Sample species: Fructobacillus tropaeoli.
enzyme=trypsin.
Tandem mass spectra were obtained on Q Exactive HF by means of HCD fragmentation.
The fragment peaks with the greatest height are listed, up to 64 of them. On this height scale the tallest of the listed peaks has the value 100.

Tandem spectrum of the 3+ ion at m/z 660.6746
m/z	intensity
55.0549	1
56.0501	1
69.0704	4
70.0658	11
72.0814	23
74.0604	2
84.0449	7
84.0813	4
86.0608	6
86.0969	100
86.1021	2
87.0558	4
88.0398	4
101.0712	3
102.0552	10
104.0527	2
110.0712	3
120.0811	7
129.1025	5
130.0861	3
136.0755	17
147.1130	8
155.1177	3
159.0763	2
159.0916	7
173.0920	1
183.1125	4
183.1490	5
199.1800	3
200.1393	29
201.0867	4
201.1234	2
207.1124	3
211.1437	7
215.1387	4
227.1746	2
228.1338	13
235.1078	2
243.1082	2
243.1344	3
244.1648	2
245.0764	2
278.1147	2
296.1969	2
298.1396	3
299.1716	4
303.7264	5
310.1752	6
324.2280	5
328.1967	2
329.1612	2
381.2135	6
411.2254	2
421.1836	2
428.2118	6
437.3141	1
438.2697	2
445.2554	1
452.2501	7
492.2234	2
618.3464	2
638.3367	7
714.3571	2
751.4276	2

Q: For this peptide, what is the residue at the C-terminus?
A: K = lysine.

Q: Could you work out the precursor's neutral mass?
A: 1979.002 Da, from (m/z − 1.00728) × 3.

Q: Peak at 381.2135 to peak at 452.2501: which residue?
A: Observed difference: 71.0366. Matching residue: alanine (A). Residue mass: 71.0371.

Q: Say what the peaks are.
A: y1 147.1130; y1++ 74.0604; y2 310.1752; y3 381.2135; y4 452.2501; y5 638.3367; b2 228.1338; b3 299.1716; b4 428.2118; b7 751.4276; y1-H2O 129.1025; y1-NH3 130.0861; a1 87.0558; a2 200.1393; int(AE-CO) 173.0920; int(PL-CO) 183.1490; int(LL-CO) 199.1800; int(AE) 201.0867; int(AY-CO) 207.1124; int(PL) 211.1437; int(IE-CO) 215.1387; int(LL) 227.1746; int(AY) 235.1078; int(IE) 243.1344; int(ED) 245.0764; int(AEP) 298.1396; int(PLL) 324.2280; int(WAA) 329.1612; int(IAEP) 411.2254; int(AYW) 421.1836; int(PLLI) 437.3141; int(AYWA) 492.2234; imm P 70.0658; imm E-H2O 84.0449; imm K-NH3 84.0813; imm L/I 86.0969; imm D 88.0398; imm E 102.0552; imm Y 136.0755; imm W 159.0916

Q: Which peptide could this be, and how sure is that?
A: NIAEPLLIEDAYWAAYK [confident, 99%]